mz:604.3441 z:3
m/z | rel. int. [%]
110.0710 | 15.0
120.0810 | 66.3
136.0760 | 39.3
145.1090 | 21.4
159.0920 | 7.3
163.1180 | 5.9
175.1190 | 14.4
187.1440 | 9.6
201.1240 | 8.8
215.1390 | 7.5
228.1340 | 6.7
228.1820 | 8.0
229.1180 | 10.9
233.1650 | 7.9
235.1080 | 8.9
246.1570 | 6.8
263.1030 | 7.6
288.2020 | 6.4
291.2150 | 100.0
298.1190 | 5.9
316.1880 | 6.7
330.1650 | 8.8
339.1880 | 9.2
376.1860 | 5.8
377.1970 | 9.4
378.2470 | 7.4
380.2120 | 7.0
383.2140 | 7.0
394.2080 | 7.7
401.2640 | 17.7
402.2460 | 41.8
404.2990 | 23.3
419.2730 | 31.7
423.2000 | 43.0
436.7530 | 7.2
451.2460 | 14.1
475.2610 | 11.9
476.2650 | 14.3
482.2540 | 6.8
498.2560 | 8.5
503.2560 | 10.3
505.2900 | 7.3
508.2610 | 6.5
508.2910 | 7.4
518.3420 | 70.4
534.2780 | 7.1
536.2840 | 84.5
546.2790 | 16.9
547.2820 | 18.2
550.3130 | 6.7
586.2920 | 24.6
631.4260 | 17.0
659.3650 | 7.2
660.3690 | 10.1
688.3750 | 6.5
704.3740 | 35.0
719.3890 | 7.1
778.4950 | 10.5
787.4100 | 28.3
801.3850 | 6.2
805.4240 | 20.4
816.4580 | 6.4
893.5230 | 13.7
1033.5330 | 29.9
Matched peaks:
291.2150 → y(1)
419.2730 → y(2)
518.3420 → y(3)
631.4260 → y(4)
778.4950 → y(5)
893.5230 → y(6)
423.2000 → b(2)
536.2840 → b(3)
704.3740 → b(5)
805.4240 → b(6)
1033.5330 → b(8)
401.2640 → y(2)-18
402.2460 → y(2)-17
787.4100 → b(6)-18
508.2910 → a(3)
187.1440 → TI-28 internal
201.1240 → DL-28 internal
215.1390 → TI internal
228.1340 → VQ internal
229.1180 → DL internal
235.1080 → DF-28 internal
263.1030 → DF internal
330.1650 → TID internal
376.1860 → IDF internal
498.2560 → PATID internal
120.0810 → F immonium
136.0760 → Y immonium
145.1090 → whole tag
Proposed sequence: (+144.10)-YDLPATIDFIVQK(+144.10), probability 99%
Precursor error: -0.9 ppm | Explained intensity: 68% | Bonds covered: 10 of 12 | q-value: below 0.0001 | Order taken from the database: Y1-D2, P4-A5

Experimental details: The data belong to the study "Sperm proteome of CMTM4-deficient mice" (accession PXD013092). Species sampled: Mus musculus. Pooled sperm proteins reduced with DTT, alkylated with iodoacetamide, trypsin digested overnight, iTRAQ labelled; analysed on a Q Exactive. Sample details: material: sperm; itraq mix: Cmtm4 knockout and wild type. The digest was prepared with trypsin. Recorded on Q Exactive.